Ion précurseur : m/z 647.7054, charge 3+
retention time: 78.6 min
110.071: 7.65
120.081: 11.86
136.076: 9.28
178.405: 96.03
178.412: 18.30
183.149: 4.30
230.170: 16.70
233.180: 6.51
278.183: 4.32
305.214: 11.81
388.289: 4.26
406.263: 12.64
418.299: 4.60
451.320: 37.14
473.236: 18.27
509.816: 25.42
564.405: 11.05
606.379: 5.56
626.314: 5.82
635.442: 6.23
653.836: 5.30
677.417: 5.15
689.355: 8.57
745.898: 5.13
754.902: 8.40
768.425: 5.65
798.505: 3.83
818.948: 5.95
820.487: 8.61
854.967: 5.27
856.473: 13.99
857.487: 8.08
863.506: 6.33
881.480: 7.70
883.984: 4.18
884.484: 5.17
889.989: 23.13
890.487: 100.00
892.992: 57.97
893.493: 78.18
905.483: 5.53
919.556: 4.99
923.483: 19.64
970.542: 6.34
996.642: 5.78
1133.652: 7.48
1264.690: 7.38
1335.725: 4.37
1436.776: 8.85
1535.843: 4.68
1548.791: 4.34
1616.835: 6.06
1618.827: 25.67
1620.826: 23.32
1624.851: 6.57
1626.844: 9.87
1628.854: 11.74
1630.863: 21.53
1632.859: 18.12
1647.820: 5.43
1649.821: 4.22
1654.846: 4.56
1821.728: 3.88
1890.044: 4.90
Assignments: none
Leading candidate: unidentified
Measured neutral mass: 1940.094 Da

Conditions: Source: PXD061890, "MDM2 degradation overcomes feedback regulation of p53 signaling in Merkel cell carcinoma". Organism of origin: Homo sapiens. Enzymatic digestion was performed using trypsin. For these measurements the instrument was Orbitrap Fusion Lumos and fragmentation was done by HCD.